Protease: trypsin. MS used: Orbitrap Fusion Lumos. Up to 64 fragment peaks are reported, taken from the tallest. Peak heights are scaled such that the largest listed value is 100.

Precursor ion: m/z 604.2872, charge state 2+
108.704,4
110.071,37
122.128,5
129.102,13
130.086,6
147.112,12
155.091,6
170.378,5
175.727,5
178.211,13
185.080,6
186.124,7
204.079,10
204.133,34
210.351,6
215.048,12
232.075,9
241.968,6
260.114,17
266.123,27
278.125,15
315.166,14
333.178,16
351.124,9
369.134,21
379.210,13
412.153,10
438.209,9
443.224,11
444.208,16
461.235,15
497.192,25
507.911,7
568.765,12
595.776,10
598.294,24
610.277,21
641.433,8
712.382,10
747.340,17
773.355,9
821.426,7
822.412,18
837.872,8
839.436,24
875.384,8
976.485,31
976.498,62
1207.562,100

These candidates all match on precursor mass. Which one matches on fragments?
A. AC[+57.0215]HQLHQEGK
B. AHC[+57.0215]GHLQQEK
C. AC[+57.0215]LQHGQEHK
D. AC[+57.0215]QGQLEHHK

A. The number of matched b and y ions is 14 for A, 4 for B, 6 for C and 4 for D.

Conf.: 99%
Annotated peaks: 110.071 imm(H), 129.102 y1-H2O+, 130.086 y1-NH3+, 147.112 y1+, 186.124 y2-H2O+, 204.079 a2+, 204.133 y2+, 232.075 b2+, 266.123 int(HQ), 315.166 y3-H2O+, 333.178 y3+, 351.124 b3-H2O+, 369.134 b3+, 379.210 int(HQL), 443.224 y4-H2O+, 444.208 y4-NH3+, 461.235 y4+, 497.192 b4+, 568.765 y9++, 595.776 precursor-NH3++, 598.294 y5+, 610.277 b5+, 747.340 b6+, 821.426 y7-H2O+, 822.412 y7-NH3+, 839.436 y7+, 875.384 b7+, 976.498 y8+, 1207.562 precursor+